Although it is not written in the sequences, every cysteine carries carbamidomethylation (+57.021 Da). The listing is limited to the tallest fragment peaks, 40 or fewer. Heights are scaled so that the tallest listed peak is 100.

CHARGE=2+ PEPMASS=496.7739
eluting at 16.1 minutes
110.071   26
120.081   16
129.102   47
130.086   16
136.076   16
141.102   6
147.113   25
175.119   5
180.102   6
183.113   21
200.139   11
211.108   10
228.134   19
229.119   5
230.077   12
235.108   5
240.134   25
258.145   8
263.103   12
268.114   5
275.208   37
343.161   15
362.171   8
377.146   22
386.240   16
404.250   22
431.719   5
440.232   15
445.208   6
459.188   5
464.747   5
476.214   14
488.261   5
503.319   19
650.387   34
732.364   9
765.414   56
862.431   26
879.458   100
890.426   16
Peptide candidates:
* LNDFSGVKI | high, 98%
Mods: none
Error: -0.6 ppm
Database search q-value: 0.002
Neutral mass: 991.533 Da
Specificity: one end was not made by the enzyme
Stretches of unproven order: S5-I9
Fragment annotation: 503.32 is y(5), 650.39 is y(6), 765.41 is y(7), 879.46 is y(8), 440.23 is y(8)^2+, 228.13 is b(2), 343.16 is b(3), 862.43 is y(8)-NH3, 431.72 is y(8)-NH3^2+, 211.11 is b(2)-NH3, 200.14 is a(2), 488.26 is precursor-NH3^2+, 230.08 is int. ND, 235.11 is int. FS, 263.10 is int. DF, 377.15 is int. NDF, 120.08 is imm F

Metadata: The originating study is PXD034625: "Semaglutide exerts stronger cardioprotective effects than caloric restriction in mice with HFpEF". The sample originates from Mus musculus. Conditions of this sample: material: blood plasma. The proteins underwent trypsin digestion. The peptide ions were fragmented by HCD.